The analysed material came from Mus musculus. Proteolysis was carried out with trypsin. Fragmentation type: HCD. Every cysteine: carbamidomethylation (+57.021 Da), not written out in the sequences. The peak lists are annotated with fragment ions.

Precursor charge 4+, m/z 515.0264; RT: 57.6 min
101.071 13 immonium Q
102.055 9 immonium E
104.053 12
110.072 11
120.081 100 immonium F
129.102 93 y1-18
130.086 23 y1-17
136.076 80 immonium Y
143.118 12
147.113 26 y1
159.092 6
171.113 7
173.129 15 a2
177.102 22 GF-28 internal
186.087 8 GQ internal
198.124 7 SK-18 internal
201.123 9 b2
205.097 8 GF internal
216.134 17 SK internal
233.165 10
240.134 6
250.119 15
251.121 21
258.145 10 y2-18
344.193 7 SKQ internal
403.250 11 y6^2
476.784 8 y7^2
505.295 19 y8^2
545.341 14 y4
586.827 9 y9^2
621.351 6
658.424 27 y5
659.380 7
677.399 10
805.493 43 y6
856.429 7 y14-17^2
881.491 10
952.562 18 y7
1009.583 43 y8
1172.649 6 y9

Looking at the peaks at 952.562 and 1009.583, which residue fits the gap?
Delta = 57.021; match: glycine (G) (residue mass 57.021).

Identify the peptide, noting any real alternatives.
1. LSKQEGQNYGFFLRIEK (near certain, 99%)

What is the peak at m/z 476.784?
The signal at m/z 476.784 is annotated y7^2: the last 7 residues (FFLRIEK), charge 2+.

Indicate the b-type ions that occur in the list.
b2.